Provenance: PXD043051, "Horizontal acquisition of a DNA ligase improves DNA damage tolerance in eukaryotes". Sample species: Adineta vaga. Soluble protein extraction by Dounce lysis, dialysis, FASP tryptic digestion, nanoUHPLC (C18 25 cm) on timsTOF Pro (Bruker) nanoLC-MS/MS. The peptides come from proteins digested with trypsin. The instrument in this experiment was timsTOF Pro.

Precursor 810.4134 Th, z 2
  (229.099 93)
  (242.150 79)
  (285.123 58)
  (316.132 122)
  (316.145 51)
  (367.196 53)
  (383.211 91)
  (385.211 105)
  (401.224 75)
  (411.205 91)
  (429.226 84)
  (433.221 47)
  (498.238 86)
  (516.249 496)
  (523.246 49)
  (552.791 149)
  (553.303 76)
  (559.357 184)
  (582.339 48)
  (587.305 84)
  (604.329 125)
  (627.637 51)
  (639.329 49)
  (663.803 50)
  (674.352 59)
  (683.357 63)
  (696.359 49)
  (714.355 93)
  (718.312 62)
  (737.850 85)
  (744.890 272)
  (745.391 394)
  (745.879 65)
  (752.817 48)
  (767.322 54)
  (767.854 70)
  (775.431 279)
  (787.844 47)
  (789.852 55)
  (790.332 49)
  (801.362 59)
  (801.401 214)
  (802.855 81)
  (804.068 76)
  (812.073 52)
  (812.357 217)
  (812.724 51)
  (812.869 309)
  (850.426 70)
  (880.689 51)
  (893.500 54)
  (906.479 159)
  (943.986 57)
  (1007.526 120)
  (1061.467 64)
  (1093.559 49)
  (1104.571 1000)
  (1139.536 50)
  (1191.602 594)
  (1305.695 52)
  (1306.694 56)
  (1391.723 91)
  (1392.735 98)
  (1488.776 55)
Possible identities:
* MPSLSPTMSEGTIVR[Methyl]	leaning
Observed mass: 1618.812 Da
Peak annotations:
  229.10 b2
  316.13 b3
  385.21 PSLS internal
  411.21 b4-H2O
  498.24 b5-H2O
  516.25 b5
  552.79 y10^2
  559.36 y5
  587.31 y11-H2O^2
  696.36 y13^2
  714.36 b7
  744.89 y14^2
  745.39 y14^2 M+1
  775.43 y7
  801.40 p-H2O^2
  906.48 y8
  1007.53 y9
  1061.47 b10
  1104.57 y10
  1191.60 y11
  1391.72 y13
  1392.74 y13 M+1
  1488.78 y14